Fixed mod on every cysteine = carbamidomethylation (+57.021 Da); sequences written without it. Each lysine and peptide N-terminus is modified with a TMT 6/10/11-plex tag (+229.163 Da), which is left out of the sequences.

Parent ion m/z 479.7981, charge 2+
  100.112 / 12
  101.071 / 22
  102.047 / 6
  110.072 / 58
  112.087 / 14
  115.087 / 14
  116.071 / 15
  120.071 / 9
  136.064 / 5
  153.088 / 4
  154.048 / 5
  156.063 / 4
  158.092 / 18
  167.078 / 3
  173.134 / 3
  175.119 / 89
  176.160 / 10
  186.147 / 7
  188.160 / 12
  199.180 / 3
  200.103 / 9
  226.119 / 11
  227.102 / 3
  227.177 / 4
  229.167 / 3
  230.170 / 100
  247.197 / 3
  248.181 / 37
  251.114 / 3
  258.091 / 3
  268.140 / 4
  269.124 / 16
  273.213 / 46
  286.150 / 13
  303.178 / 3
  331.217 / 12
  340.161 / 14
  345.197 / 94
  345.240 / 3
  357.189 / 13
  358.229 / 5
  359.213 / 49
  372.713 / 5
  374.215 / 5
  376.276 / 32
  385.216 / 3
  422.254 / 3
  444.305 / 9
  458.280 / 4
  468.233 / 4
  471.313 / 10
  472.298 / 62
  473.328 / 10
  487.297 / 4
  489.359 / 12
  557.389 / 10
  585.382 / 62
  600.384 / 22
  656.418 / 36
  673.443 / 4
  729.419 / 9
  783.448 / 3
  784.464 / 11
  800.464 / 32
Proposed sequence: LELAGAR [45%]; else ELLAGAR [35%]
Neutral mass: 957.582 Da
Fragment ions, assuming the first: {"175.12": "y1", "303.18": "y3", "374.22": "y4", "487.30": "y5", "472.30": "b2", "585.38": "b3", "656.42": "b4", "158.09": "y1-NH3", "286.15": "y3-NH3", "357.19": "y4-NH3", "444.31": "a2", "557.39": "a3", "200.10": "int. AGA", "112.09": "R-NH3 immonium", "230.17": "whole tag"}

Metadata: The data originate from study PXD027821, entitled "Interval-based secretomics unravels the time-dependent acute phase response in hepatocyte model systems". Source species: Homo sapiens. Sample details: material: secretome (cell culture supernatant). The sample was digested using trypsin. The data come from Q Exactive.